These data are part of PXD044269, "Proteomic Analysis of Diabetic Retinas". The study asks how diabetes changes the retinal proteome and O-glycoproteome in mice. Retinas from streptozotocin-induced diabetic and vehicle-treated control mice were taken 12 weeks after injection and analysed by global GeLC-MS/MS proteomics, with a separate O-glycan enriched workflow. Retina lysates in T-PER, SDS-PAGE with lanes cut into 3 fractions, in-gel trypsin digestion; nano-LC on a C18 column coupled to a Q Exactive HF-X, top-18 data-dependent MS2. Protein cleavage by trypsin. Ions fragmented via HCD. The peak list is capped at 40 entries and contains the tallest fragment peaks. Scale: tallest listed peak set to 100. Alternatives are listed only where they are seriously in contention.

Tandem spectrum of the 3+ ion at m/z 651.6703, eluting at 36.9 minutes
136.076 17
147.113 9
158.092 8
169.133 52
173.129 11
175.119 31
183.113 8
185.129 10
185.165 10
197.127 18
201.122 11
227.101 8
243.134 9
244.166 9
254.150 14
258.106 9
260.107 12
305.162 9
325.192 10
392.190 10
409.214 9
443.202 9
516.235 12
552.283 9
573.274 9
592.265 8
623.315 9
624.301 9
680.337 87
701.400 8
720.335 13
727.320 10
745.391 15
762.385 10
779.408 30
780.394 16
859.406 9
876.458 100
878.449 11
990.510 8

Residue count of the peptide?
The peptide is 17 residues long.

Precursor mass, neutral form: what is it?
Taking the proton mass 1.00728 off the m/z and then multiplying by 3 gives 1951.989 Da.

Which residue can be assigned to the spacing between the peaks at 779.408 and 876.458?
Delta = 97.050; match: proline (P) (residue mass 97.053).

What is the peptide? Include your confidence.
LAMQEFMILPVGAE[+14.0157]SFR - 0.90

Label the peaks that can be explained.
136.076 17 n/a
147.113 9 n/a
158.092 8 y1-NH3
169.133 52 PV-CO internal
173.129 11 n/a
175.119 31 y1
183.113 8 n/a
185.129 10 b2
185.165 10 n/a
197.127 18 PV internal
201.122 11 n/a
227.101 8 n/a
243.134 9 n/a
244.166 9 n/a
254.150 14 PVG internal
258.106 9 n/a
260.107 12 MQ internal
305.162 9 y2-NH3
325.192 10 n/a
392.190 10 y3-NH3
409.214 9 y3
443.202 9 n/a
516.235 12 n/a
552.283 9 y4
573.274 9 b5
592.265 8 n/a
623.315 9 y5
624.301 9 n/a
680.337 87 y6
701.400 8 n/a
720.335 13 b6
727.320 10 n/a
745.391 15 n/a
762.385 10 y7-NH3
779.408 30 y7
780.394 16 n/a
859.406 9 n/a
876.458 100 y8
878.449 11 n/a
990.510 8 n/a